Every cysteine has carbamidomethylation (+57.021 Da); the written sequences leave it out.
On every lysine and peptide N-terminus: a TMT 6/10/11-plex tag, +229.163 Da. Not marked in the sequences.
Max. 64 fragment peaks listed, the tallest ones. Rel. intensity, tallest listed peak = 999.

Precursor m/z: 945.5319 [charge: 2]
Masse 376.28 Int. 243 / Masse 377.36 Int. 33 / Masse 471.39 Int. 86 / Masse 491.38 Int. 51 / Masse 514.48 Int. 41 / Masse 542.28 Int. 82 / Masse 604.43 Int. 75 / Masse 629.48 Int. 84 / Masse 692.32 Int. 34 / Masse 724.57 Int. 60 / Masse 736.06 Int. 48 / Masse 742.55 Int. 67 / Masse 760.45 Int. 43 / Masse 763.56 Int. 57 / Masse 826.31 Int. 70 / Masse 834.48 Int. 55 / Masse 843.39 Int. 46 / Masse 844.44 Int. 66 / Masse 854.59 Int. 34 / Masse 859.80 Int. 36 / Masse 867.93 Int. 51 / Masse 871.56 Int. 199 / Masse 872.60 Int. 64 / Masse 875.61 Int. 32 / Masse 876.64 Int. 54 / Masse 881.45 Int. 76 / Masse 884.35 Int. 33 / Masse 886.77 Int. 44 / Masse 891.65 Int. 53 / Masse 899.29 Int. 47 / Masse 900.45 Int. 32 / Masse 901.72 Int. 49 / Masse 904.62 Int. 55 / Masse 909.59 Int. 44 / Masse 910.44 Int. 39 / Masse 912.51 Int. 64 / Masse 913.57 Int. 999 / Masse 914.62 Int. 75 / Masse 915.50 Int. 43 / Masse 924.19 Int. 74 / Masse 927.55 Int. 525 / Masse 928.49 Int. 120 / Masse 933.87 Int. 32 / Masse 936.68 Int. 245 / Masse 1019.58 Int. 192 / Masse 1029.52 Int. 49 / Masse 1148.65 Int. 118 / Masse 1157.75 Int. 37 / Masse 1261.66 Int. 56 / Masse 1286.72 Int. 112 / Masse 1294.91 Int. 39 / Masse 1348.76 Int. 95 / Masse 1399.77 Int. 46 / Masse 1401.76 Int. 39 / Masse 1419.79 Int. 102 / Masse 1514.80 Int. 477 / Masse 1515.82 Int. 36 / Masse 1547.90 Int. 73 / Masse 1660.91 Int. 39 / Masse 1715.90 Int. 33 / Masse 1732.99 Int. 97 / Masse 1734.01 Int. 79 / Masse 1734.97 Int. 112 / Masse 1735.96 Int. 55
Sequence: LQASIEASQELDK, 99%
Calculated mass: 1889.0512 Da
Mass error: -1.0 ppm
Intensity explained: 46%
Protein: Inverted formin-2 (Inf2, Q0GNC1)
Position in protein: 902-914
Taxon: Mus musculus
Measured neutral mass: 1889.049 Da
Interpreted peaks:
y1	376.28
y1 M+1	377.36
b2	471.39
y2	491.38
a3	514.48
b3	542.28
y3	604.43
b4	629.48
b5-H2O	724.57
b5	742.55
y5-NH3	844.44
b6-NH3	854.59
b6	871.56
b6 M+1	872.60
p-H2O²⁺	936.68
y7	1019.58
b8	1029.52
y8	1148.65
b9	1157.75
y9	1261.66
b10	1286.72
y10	1348.76
b11	1399.77
y11-H2O	1401.76
y11	1419.79
b12	1514.80
b12 M+1	1515.82
y12	1547.90

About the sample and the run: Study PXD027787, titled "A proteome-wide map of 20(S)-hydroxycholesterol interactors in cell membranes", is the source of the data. The origin of the sample is Mus musculus. Sample conditions: strain: NIH3T3; material: cell lysate; extract: biotinylated 20(S)-hydroxycholesterol probe pulldown; method: TMT6plex labelling, real-time search. The proteins were cleaved with trypsin. Fragmentation type: CID. Fragment m/z values are accurate only to about 0.5.